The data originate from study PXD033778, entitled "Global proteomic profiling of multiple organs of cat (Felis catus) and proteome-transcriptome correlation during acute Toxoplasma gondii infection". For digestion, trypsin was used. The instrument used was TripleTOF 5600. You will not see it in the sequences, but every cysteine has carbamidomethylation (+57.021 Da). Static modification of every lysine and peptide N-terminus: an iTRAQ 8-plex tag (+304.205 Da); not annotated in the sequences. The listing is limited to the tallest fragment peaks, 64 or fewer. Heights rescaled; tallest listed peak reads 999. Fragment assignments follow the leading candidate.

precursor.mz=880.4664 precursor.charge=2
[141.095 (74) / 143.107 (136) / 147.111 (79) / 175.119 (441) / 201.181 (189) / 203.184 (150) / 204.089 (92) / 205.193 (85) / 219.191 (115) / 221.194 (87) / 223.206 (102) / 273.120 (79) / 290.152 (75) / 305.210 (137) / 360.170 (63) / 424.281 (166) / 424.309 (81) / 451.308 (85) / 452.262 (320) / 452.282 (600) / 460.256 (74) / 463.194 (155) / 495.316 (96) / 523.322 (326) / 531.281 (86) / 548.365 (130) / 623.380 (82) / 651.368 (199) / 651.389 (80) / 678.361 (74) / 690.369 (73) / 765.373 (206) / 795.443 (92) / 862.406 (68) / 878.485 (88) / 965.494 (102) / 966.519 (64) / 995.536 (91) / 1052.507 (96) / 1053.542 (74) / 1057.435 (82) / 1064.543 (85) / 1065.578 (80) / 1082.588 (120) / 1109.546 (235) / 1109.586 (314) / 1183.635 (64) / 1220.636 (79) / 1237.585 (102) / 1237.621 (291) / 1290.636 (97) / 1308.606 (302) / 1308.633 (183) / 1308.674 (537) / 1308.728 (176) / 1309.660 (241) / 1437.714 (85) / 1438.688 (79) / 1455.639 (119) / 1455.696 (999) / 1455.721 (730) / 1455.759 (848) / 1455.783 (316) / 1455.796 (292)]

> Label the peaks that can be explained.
{"y1": 175.119, "y4": 460.256, "y5": 531.281, "y6": 678.361, "y8": 878.485, "y9": 965.494, "y11": 1109.546, "y12": 1237.621, "y13": 1308.674, "b1": 452.282, "b2": 523.322, "b3": 651.368, "b5": 795.443, "b7": 995.536, "b8": 1082.588, "y2-NH3": 273.120, "y13-H2O": 1290.636, "a1": 424.281, "a2": 495.316, "a3": 623.380, "internal FAA": 290.152}

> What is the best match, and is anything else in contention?
FAQGSSLSFAAVDR, confident

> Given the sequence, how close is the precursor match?
The error is -1.4 ppm, given a calculated m/z of 880.4677.